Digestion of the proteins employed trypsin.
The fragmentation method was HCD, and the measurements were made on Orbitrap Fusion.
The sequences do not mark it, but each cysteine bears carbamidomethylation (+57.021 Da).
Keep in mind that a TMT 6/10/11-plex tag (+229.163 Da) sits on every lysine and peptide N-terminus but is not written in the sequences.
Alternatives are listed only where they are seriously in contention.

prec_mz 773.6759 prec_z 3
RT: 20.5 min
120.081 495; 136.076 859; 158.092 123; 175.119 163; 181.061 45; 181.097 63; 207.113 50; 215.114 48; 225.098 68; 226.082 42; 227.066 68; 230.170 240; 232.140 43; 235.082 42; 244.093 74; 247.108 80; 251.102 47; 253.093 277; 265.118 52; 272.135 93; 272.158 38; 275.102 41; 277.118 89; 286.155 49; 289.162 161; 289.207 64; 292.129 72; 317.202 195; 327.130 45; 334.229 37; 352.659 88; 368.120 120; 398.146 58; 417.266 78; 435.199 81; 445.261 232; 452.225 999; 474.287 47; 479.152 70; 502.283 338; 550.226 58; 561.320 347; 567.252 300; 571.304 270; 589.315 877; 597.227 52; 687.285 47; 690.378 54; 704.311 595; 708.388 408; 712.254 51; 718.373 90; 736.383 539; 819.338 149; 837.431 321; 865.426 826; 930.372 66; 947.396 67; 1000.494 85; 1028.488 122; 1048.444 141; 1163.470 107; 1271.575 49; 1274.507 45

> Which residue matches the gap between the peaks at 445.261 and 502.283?
Delta = 57.022; match: glycine (G) (residue mass 57.021).

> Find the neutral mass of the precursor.
Take the m/z, subtract 1.00728, multiply what remains by 3, and you get 2318.006 Da.

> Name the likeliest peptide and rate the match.
SQGSFEYQDTQDHDYGGR
Assignment confidence: confident

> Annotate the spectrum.
120.081 immonium F, 136.076 immonium Y, 158.092 y1-NH3, 175.119 y1, 215.114 y2-NH3, 225.098 int(DH-CO), 230.170 cleaved tag, 232.140 y2, 244.093 int(QD), 253.093 int(DH), 272.135 y3-NH3, 277.118 int(FE), 289.162 y3, 289.207 a1, 292.129 int(YQ), 317.202 b1, 352.659 y6^2, 368.120 int(DHD), 417.266 a2, 435.199 y4-NH3, 445.261 b2, 452.225 y4, 474.287 a3, 502.283 b3, 550.226 y5-NH3, 561.320 a4, 567.252 y5, 571.304 b4-H2O, 589.315 b4, 687.285 y6-NH3, 704.311 y6, 708.388 a5, 718.373 b5-H2O, 736.383 b5, 819.338 y7, 837.431 a6, 865.426 b6, 930.372 y8-NH3, 947.396 y8, 1000.494 a7, 1028.488 b7, 1048.444 y9, 1163.470 y10, 1271.575 b9, 1274.507 y11-NH3

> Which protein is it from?
RCG25274, isoform CRA_a (Bsn, A6I338), residues 1217 to 1234.

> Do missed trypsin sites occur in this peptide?
Zero.